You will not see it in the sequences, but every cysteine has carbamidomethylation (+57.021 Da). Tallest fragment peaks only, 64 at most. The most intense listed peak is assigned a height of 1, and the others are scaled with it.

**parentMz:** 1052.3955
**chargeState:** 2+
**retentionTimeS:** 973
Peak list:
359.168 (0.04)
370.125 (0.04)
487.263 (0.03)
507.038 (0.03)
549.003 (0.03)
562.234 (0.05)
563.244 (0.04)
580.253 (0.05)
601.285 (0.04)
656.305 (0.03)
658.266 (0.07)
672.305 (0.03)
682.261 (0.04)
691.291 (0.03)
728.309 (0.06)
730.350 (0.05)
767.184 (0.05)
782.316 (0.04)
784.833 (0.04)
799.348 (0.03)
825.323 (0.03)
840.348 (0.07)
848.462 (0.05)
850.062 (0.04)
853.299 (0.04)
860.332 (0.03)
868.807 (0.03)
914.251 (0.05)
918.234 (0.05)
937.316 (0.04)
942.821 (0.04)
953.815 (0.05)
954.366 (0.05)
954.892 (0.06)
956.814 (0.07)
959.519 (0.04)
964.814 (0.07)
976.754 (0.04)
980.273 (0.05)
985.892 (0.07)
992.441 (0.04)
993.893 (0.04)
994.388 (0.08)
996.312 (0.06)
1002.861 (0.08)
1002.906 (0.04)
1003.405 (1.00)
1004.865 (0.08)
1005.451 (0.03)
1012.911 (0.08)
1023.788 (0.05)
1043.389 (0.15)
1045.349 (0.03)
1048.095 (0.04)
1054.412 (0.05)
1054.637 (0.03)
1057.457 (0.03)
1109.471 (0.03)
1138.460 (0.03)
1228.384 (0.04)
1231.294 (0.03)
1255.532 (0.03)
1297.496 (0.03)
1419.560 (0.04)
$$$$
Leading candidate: RVTEDS[Phospho]EEEEEEEEER
Match probability: 90%
Runners-up: none
Modifications: phosphorylation on S6; Calculated mass: 2102.7801 Da; Share of listed intensity explained: 36%; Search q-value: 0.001; Protein: Fibulin-2 (FBLN2, P98095); Measured neutral mass: 2102.776 Da; Stretches of unproven order: R1-D5, S6-E11, E12-R16
Explained peaks: 1003.405 = parent-H3PO4 2+, 1043.389 = parent-H2O 2+, 956.814 = b15-NH3 2+, 658.266 = b11-H3PO4 2+, 601.285 = b5, 691.291 = y5, 1057.457 = b9-H3PO4, 799.348 = b7-H3PO4

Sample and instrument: Species of origin: Homo sapiens. For digestion, trypsin was used. The instrument in this experiment was autoflex.